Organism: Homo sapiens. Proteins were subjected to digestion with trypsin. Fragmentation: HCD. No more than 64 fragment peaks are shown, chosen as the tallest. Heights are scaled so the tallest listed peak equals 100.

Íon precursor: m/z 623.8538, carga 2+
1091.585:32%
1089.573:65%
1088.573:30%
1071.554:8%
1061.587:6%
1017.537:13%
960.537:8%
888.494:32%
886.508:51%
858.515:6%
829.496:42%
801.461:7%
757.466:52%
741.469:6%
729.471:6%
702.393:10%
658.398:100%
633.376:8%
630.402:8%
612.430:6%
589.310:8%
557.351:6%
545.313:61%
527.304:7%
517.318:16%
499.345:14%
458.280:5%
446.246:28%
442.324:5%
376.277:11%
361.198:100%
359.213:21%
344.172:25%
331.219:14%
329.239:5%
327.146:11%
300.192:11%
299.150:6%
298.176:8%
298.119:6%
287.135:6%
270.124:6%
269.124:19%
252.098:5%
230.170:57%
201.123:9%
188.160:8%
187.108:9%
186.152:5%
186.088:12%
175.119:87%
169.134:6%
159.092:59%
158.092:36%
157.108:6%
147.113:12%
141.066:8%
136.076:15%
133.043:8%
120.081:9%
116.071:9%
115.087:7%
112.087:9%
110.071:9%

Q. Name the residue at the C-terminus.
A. R (arginine).

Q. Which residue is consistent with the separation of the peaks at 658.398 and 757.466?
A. The gap equals 99.068 and corresponds to valine (V), which has a residue mass of 99.068.

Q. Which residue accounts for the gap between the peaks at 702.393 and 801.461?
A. The gap comes to 99.068. The residue that fits is valine (V), residue mass 99.068.

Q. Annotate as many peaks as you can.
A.
175.119 y1
361.198 y2
589.310 y4
702.393 y5
801.461 y6
888.494 y7
359.213 b1
446.246 b2
545.313 b3
658.398 b4
757.466 b5
886.508 b6
157.108 y1-H2O
158.092 y1-NH3
344.172 y2-NH3
527.304 b3-H2O
331.219 a1
517.318 a3
630.402 a4
729.471 a5
858.515 a6
187.108 SV internal
300.192 SVL internal
112.087 imm. R-NH3
159.092 imm. W
230.170 cleaved tag

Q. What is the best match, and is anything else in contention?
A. (+229.16)-ESVLVEWR
Estimated confidence: confident, 99%

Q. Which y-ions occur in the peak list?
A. y1, y2, y4, y5, y6 and y7.

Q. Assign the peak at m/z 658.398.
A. The peak at m/z 658.398 comes from b4, that is, the first 4 residues (ESVL), charge 1+.